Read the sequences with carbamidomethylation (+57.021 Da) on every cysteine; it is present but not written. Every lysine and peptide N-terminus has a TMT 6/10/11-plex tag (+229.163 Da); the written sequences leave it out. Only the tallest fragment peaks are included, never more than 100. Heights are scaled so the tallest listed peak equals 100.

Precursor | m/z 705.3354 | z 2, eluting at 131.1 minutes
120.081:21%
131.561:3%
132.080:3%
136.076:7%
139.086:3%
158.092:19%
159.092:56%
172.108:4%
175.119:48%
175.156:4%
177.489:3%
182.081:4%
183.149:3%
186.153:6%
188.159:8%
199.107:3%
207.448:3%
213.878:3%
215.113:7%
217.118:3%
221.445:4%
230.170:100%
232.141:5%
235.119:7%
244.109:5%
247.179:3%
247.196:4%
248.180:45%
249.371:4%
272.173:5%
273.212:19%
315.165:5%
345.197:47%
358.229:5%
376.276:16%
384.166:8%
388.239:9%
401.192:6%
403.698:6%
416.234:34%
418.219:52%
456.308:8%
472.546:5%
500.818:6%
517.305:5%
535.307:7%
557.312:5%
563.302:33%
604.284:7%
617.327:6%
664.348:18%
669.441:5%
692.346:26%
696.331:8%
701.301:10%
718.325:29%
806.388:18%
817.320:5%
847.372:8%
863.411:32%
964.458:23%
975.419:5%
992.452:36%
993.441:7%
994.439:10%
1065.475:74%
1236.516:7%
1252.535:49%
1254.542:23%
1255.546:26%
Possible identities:
1) DAFENGEWGR | 0.99
Modifications: only the fixed ones
Theoretical neutral mass: 1408.6574 Da
Mass error: -0.8 ppm
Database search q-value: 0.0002
Protein's organism: Homo sapiens
Fragment matches: {"imm(F)": 120.081, "y1-NH3": 158.092, "imm(W)": 159.092, "y1": 175.119, "y2-NH3": 215.113, "cleaved tag": 230.170, "y2": 232.141, "int(WG)": 244.109, "b1": 345.197, "a2": 388.239, "y3-NH3": 401.192, "b2": 416.234, "y3": 418.219, "a3": 535.307, "b3": 563.302, "y5": 604.284, "a4": 664.348, "b4": 692.346, "parent-H2O++": 696.331, "y6-NH3": 701.301, "y6": 718.325, "b5": 806.388, "y7": 847.372, "b6": 863.411, "a7": 964.458, "b7-NH3": 975.419, "b7": 992.452, "y8": 994.439, "y9": 1065.475}

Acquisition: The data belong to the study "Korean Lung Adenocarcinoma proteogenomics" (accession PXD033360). This sample is of Homo sapiens origin. Protease used: trypsin. For these measurements the instrument was Q Exactive and fragmentation was done by HCD.